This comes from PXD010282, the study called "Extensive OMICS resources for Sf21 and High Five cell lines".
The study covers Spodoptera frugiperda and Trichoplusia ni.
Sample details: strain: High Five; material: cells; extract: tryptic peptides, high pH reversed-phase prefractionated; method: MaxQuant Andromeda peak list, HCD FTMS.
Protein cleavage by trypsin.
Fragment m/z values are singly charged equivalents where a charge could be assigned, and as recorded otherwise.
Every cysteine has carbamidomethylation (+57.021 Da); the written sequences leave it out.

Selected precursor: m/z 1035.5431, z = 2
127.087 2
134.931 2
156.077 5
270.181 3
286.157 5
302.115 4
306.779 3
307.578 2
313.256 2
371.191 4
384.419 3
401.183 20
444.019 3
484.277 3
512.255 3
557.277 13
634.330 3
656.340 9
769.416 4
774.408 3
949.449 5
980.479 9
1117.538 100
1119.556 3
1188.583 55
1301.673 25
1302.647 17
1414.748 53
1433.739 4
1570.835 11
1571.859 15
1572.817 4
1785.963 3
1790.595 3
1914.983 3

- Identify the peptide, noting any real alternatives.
  VWDVGVLLAPAPRPDQAEH (very strong, 99%)

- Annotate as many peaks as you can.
  y1 at 156.077, internal-GVL at 270.181, b2 at 286.157, internal-WD at 302.115, internal-DVGV at 371.191, b3 at 401.183, b5 at 557.277, internal-PAPRPD at 634.330, b6 at 656.340, b7 at 769.416, y8 at 949.449, y10 at 1117.538, y11 at 1188.583, y12 at 1301.673, y13 at 1414.748, y15 at 1570.835, b17 at 1785.963

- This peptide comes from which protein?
  WD repeat and FYVE domain-containing protein 2 (LOC113493185, A0A7E5VEY9, Trichoplusia ni), residues 400 to 418.

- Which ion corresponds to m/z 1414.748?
  Identity of m/z 1414.748: y13 - the last 13 residues (LLAPAPRPDQAEH), charge 1+.